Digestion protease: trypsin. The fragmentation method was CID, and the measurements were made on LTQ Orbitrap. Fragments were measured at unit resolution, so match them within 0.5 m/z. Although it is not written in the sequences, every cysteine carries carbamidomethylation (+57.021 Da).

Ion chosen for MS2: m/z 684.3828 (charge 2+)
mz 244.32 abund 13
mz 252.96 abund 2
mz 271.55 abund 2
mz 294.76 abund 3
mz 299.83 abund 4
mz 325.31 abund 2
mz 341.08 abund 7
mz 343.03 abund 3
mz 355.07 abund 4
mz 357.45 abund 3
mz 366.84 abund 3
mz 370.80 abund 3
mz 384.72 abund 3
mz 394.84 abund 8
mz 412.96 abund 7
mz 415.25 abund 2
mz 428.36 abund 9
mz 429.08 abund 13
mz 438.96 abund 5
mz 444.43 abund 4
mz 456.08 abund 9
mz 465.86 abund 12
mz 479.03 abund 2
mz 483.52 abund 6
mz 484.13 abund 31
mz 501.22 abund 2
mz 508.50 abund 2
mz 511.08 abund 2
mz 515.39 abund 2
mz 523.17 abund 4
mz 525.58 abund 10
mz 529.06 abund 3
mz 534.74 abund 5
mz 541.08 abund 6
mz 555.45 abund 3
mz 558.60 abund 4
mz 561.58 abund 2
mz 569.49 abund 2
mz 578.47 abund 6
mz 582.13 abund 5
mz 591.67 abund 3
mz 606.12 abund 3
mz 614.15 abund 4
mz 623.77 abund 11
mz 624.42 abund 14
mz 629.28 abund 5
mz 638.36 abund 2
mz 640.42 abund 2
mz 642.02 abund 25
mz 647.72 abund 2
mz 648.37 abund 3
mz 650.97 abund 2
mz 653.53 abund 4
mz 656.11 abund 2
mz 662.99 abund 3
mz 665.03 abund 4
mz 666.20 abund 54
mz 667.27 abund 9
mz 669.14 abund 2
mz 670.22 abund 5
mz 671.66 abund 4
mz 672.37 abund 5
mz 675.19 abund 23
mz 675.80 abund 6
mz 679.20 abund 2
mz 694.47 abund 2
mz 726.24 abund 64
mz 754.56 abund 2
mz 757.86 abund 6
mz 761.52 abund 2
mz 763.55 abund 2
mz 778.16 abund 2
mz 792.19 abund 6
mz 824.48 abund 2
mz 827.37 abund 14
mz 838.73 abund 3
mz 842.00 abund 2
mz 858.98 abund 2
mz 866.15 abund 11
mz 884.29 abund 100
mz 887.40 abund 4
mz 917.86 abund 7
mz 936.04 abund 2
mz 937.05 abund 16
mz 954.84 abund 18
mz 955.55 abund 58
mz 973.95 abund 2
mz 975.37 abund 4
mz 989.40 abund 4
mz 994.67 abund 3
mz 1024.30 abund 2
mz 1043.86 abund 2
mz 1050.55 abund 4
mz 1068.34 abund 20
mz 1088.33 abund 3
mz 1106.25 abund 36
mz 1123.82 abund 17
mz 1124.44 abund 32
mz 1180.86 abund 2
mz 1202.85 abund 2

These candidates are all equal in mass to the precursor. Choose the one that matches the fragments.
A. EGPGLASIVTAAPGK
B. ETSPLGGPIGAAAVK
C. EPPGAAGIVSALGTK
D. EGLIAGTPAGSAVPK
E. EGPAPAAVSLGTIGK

Answer D: EGLIAGTPAGSAVPK. Matched b and y ion counts: 4 for A, 7 for B, 4 for C, 19 for D and 4 for E.

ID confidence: 99%
Assigned peaks:
  244.32 y2
  343.03 y3
  501.22 y5
  629.28 y7
  726.24 y8
  827.37 y9
  884.29 y10
  955.55 y11
  1068.34 y12
  412.96 b4
  484.13 b5
  642.02 b7
  1124.44 b13
  1050.55 y12-H2O
  523.17 b6-H2O
  792.19 b9-H2O
  456.08 a5
  675.19 parent-H2O++